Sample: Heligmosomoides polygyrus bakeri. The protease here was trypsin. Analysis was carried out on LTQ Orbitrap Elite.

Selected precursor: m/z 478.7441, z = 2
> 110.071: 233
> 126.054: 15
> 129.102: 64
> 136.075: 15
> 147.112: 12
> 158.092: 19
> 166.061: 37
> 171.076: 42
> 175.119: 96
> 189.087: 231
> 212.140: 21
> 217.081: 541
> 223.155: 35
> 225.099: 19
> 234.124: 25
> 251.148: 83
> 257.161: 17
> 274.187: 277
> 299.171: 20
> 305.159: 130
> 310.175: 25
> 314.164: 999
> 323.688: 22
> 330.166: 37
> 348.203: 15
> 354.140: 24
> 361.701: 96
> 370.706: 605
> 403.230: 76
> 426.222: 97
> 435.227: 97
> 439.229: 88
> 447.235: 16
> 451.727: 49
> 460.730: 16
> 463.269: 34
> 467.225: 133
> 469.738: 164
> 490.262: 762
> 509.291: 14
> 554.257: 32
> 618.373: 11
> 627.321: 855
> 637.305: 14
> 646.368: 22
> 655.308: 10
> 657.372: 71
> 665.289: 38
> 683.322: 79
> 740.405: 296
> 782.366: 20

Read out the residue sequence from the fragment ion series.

From precursor m/z 478.7441 and charge 2+, the neutral mass comes to 955.474 Da.

y series, read from the C-terminus, starting from water plus a proton (19.018):
y1 175.119: +156.101 = R
y2 274.187: +99.068 = V
y3 403.230: +129.043 = E
y4 490.262: +87.032 = S
y5 627.321: +137.059 = H
y6 740.405: +113.084 = L/I
What is left from the last y ion to MH+: 216.08 = a gap (could be D + T, or E + S, in either order)

The b series is read from the N-terminus and starts from a proton (1.007):
b2 217.081: +216.074 = a gap (could be D + T, or E + S, in either order)
b3 330.166: +113.085 = L/I
b4 467.225: +137.059 = H
b5 554.257: +87.032 = S
b7 782.366: +228.109 = a gap (could be D + L/I, or E + V, or M + P, in either order)
Subtract the last b ion from the whole peptide (MH+, less water): 156.10 = R

Putting the steps together: {216.074}LHSEVR. This is not a full sequence. L is written for L/I.

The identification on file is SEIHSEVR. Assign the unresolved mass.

216.074 = SE (calculated 216.075)
The peptide's calculated mass is 955.472 Da.

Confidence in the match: 99%
Ion assignments:
314.164,y5++
627.321,y5+
490.262,y4+
370.706,y6++
217.081,b2+
740.405,y6+
274.187,y2+
110.071,immonium H
189.087,a2+
469.738,prec-H2O++
467.225,b4+
305.159,y5-H2O++
426.222,y7-H2O++
435.227,y7++
361.701,y6-H2O++
175.119,y1+
439.229,a4+
251.148,IH internal
403.230,y3+
665.289,b6-H2O+
330.166,b3+
223.155,IH-CO internal
554.257,b5+
354.140,HSE internal
782.366,b7+
225.099,HS internal
158.092,y1-NH3+
257.161,y2-NH3+